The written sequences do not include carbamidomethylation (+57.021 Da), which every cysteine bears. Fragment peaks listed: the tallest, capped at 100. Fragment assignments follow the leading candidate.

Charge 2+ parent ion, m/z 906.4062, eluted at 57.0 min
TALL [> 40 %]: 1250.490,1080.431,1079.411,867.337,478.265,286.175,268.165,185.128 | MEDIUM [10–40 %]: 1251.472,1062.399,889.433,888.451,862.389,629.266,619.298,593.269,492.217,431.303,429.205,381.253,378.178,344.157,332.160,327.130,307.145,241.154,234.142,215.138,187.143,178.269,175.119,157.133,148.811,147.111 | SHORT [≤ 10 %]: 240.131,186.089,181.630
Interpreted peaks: y1 +K (147.111) | y2 +C (307.145) | y3 +A (378.178) | y4 +N (492.217) | y5 +T (593.269) | y7 +NC (867.337) | y9 +PD (1079.411) | y11 +GN (1250.490) | b2 +AI (185.128) | b3 +T (286.175) | y9-17 (1062.399) | y15-17(2+) (862.389) | b3-18 (268.165) | b4-18 (381.253) | a2 (157.133) | int IT-28 (187.143) | int IT (215.138) | int NPD (327.130)
Call: AITIYGNPDNCTNACK
Conf.: secure
Modifications: only the fixed ones
Chemical formula: C74H118N22O27S2
Calculated monoisotopic mass: 1810.7978 Da
Mass error: +0.0 ppm
Intensity explained: 59%
Bond coverage: 10 of 15
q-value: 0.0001
Order taken from the database: A1-I2, I4-Y5, G6-N7, P8-D9, N10-C11

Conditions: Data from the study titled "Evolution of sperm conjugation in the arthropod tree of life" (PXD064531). Experimental condition: organism: Cuerna striata; material: spermatostyles (pooled from several males); extract: SDS-PAGE gel slice, in-gel tryptic digest; fraction: gel slice 2. Digestion protease: trypsin. Instrument | Orbitrap Fusion Lumos.